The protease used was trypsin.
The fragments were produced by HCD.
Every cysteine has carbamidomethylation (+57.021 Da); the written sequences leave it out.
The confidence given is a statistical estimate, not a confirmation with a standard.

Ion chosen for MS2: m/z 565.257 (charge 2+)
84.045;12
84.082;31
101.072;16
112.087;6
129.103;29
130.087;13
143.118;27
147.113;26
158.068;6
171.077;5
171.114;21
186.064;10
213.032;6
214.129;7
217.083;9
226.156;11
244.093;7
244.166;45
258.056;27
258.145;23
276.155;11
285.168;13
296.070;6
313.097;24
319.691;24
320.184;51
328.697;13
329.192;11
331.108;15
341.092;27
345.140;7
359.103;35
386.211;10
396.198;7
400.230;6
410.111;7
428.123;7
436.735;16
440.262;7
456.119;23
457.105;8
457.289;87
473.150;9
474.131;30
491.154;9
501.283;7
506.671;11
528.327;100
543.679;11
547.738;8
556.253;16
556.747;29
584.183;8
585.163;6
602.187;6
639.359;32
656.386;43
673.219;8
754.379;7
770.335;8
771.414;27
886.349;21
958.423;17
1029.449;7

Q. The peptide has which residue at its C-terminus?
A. The residue is lysine (K).

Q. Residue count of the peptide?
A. Length: 10 residues.

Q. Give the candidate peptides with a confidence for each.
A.
* CN(-nh3)TDQAGRPK: 90%

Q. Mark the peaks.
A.
| m/z | ion |
|---|---|
| 147.113 | y1 |
| 244.166 | y2 |
| 457.289 | y4 |
| 528.327 | y5 |
| 656.386 | y6 |
| 328.697 | y6++ |
| 771.414 | y7 |
| 386.211 | y7++ |
| 436.735 | y8++ |
| 258.056 | b2 |
| 359.103 | b3 |
| 474.131 | b4 |
| 602.187 | b5 |
| 886.349 | b8 |
| 129.103 | y1-H2O |
| 130.087 | y1-NH3 |
| 226.156 | y2-H2O |
| 440.262 | y4-NH3 |
| 639.359 | y6-NH3 |
| 320.184 | y6-NH3++ |
| 341.092 | b3-H2O |
| 456.119 | b4-H2O |
| 457.105 | b4-NH3 |
| 584.183 | b5-H2O |
| 585.163 | b5-NH3 |
| 331.108 | a3 |
| 556.253 | precursor-H2O++ |
| 556.747 | precursor-NH3++ |
| 214.129 | internal GR |
| 217.083 | internal TD |
| 244.093 | internal DQ |
| 285.168 | internal AGR |
| 345.140 | internal TDQ |
| 84.045 | imm(Q-NH3) |
| 84.082 | imm(K-NH3) |
| 101.072 | imm(Q) |
| 112.087 | imm(R-NH3) |

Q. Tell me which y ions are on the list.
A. y1, y2, y4, y5, y6, y7 and y8.

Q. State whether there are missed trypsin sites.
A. Zero missed sites.